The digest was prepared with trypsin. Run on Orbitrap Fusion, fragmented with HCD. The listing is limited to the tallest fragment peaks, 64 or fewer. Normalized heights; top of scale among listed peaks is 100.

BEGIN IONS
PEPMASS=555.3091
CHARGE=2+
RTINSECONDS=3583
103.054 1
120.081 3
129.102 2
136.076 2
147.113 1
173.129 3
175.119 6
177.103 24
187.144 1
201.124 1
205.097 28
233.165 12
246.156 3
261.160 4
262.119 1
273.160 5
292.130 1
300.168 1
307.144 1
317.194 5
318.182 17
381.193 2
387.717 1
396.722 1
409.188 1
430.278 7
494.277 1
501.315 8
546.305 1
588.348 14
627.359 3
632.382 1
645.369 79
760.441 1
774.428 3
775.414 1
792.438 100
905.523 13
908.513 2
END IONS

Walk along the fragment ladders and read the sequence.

The precursor m/z of 555.3091 at charge 2+ translates to a neutral mass of 1108.604 Da.

Series: y; read from: C-terminus; start: water plus a proton (19.018):
y1 175.119: +156.101 = R
y2 246.156: +71.037 = A
y3 317.194: +71.038 = A
y4 430.278: +113.084 = L/I
y5 501.315: +71.037 = A
y6 588.348: +87.033 = S
y7 645.369: +57.021 = G
y8 792.438: +147.069 = F
y9 905.523: +113.085 = L/I
MH+ minus the last y ion: 204.09 = a mass that would fit F + G

The b series goes from the N-terminus, and its starting value is a proton (1.007):
b2 205.097: +204.090 = a mass that would fit F + G
b3 318.182: +113.085 = L/I

The steps fix [204.090]LFGSALAAR, where a mass stands for residues that they leave open. I and L are not distinguished.

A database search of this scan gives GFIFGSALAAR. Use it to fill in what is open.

204.090 = GF (calculated 204.090)
Whole peptide: calculated 1108.603 Da, measured 1108.604.

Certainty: confident, 99%
Peak identities: 792.44 y8, 645.37 y7, 205.10 b2, 177.10 a2, 318.18 b3, 588.35 y6, 905.52 y9, 233.17 internal FI-CO, 501.32 y5, 430.28 y4, 175.12 y1, 317.19 y3, 261.16 internal FI, 774.43 y8-H2O, 120.08 imm(F), 246.16 y2, 627.36 y7-H2O, 300.17 b3-H2O, 775.41 b8-H2O, 396.72 y8²⁺, 387.72 y8-H2O²⁺, 546.31 precursor-H2O²⁺, 292.13 internal FGS